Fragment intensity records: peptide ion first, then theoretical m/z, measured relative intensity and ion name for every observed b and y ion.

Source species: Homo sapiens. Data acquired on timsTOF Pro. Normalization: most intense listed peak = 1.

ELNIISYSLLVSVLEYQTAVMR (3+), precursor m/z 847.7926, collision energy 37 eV
- 357.177, 0.84 b3
- 470.261, 0.75 b4
- 476.265, 0.64 y4
- 577.313, 0.47 y5
- 583.345, 0.32 b5
- 705.371, 0.68 y6
- 833.440, 0.71 b7
- 868.435, 0.17 y7
- 997.477, 0.16 y8
- 1033.556, 0.41 b9
- 1110.561, 1.00 y9
- 1209.630, 0.35 y10
- 1296.662, 0.22 y11

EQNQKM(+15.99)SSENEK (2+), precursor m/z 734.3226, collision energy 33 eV
- 276.155, 0.92 y2
- 606.273, 1.00 y5
- 862.372, 0.73 b7
- 949.404, 0.81 b8
- 1078.447, 0.65 b9
- 1096.494, 0.40 y9
- 1192.490, 0.47 b10
- 1210.537, 0.96 y10
- 1321.532, 0.33 b11

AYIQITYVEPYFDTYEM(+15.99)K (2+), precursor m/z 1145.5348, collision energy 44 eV
- 235.108, 0.83 b2
- 476.250, 1.00 b4
- 586.254, 0.34 y4
- 589.334, 0.55 b5
- 687.302, 0.55 y5
- 690.382, 0.52 b6
- 802.329, 0.21 y6
- 949.397, 0.66 y7
- 952.514, 0.54 b8
- 1081.556, 0.06 b9
- 1209.513, 0.25 y9
- 1338.556, 0.62 y10
- 1437.624, 0.62 y11

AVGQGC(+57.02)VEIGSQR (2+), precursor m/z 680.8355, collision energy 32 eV
- 447.231, 0.91 y4
- 560.315, 0.62 y5
- 573.245, 0.65 b6
- 672.313, 0.95 b7
- 689.358, 0.26 y6
- 788.426, 0.69 y7
- 801.356, 0.88 b8
- 914.440, 0.75 b9
- 948.457, 0.58 y8
- 1005.478, 1.00 y9
- 1133.537, 0.22 y10
- 1190.558, 0.23 y11

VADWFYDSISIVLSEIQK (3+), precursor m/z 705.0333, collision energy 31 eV
- 517.298, 0.43 y4
- 604.330, 0.56 y5
- 717.414, 0.44 y6
- 816.483, 1.00 y7
- 1129.683, 0.51 y10

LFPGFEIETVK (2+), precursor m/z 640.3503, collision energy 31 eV
- 261.160, 0.65 b2
- 476.271, 0.38 y4
- 589.356, 0.38 y5
- 718.398, 0.85 y6
- 865.467, 0.90 y7
- 922.488, 0.89 y8
- 1019.541, 1.00 y9
- 1166.609, 0.20 y10

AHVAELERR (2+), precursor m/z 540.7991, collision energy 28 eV
- 209.103, 0.30 b2
- 379.209, 0.46 b4
- 702.389, 0.48 y5
- 750.378, 0.31 b7
- 872.495, 1.00 y7

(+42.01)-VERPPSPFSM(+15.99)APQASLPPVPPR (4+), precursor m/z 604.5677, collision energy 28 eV
- 214.119, 1.00 b3(2+)
- 427.230, 0.83 b3
- 615.354, 0.25 y12(2+)
- 662.398, 0.58 y6
- 877.433, 0.54 b16(2+)
- 946.490, 0.45 y18(2+)
- 995.017, 0.62 y19(2+)

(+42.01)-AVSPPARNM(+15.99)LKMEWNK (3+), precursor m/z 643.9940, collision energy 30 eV
- 418.210, 0.73 y6(2+)
- 418.225, 0.48 b8(2+)
- 548.284, 0.66 b10(2+)
- 683.342, 0.85 y10(2+)
- 742.373, 1.00 b13(2+)
- 835.413, 0.67 y6
- 835.442, 0.15 b8
- 859.429, 0.69 y14(2+)
- 892.435, 0.22 b15(2+)
- 948.497, 0.41 y7
- 982.477, 0.24 b9
- 1095.533, 0.41 y8
- 1095.562, 0.25 b10

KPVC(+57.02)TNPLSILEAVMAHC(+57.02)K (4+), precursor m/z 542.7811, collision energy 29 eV
- 529.760, 0.87 y9(2+)
- 586.302, 0.92 b5
- 734.886, 1.00 y13(2+)
- 922.447, 0.57 y16(2+)
- 997.514, 0.42 b9

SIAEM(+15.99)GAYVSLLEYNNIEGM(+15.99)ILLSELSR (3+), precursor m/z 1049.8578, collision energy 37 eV
- 401.203, 0.47 b4
- 504.278, 0.37 y4
- 567.813, 1.00 y10(2+)
- 591.310, 0.46 y5
- 605.260, 0.58 b6
- 704.394, 0.66 y6
- 817.478, 0.26 y7
- 938.429, 0.28 b9
- 948.972, 0.56 y16(2+)
- 1077.597, 0.24 y9
- 1263.661, 0.25 y11

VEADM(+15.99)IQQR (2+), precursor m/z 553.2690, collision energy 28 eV
- 300.155, 1.00 b3
- 415.182, 0.67 b4
- 431.236, 0.64 y3
- 544.320, 0.50 y4
- 691.356, 0.43 y5
- 803.360, 0.56 b7
- 806.383, 0.74 y6
- 877.420, 0.80 y7
- 931.419, 0.33 b8
- 1006.462, 0.55 y8

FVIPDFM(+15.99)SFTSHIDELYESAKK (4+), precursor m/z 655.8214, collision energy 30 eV
- 433.277, 0.98 y4
- 562.320, 0.52 y5
- 710.359, 0.41 y12(2+)
- 719.376, 0.37 b6
- 834.417, 0.47 y14(2+)
- 838.467, 0.66 y7
- 866.412, 0.60 b7
- 877.933, 0.43 y15(2+)
- 891.906, 0.58 b15(2+)
- 951.451, 0.76 y16(2+)
- 1024.985, 1.00 y17(2+)
- 1082.499, 0.25 y18(2+)
- 1082.536, 0.40 y9

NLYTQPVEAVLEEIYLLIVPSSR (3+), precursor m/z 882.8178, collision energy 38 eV
- 446.236, 0.73 y4
- 492.245, 0.43 b4
- 545.304, 0.49 y5
- 620.304, 1.00 b5
- 658.388, 0.58 y6
- 771.472, 0.73 y7
- 884.556, 0.43 y8
- 1016.505, 0.47 b9
- 1047.620, 0.50 y9